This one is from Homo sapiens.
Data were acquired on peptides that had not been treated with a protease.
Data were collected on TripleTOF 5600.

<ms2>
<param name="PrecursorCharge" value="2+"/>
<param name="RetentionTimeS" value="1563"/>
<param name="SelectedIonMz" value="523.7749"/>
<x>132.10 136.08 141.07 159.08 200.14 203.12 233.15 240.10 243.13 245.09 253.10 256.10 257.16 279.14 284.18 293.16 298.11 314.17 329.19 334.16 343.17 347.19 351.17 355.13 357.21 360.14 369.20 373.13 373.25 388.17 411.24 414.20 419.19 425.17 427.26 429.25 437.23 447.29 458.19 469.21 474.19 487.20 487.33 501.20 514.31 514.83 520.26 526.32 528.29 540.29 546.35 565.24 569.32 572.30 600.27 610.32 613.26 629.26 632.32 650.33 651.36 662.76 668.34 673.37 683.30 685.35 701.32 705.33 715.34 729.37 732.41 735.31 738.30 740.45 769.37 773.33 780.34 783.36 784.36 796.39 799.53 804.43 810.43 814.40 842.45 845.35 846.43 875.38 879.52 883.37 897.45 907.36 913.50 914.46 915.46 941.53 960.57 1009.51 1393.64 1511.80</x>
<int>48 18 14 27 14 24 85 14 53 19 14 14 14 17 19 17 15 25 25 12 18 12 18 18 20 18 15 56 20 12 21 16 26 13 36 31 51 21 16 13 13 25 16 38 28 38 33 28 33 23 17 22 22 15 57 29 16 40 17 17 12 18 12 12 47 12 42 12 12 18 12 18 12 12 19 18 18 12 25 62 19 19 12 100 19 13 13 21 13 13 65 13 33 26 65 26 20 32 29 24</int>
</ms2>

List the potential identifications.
{"GEGEQVTITL": 0.99}

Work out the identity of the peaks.
132.10,y1+
159.08,a2+
233.15,y2+
355.13,b4-H2O+
373.13,b4+
414.20,GEQV internal
447.29,y4+
501.20,b5+
546.35,y5+
600.27,b6+
683.30,b7-H2O+
701.32,b7+
796.39,b8-H2O+
814.40,b8+
842.45,y8-H2O+
897.45,b9-H2O+
915.46,b9+

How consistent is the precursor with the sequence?
The calculated m/z comes out at 523.7719, for an error of +5.8 ppm.

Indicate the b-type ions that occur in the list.
b4, b5, b6, b7, b8 and b9.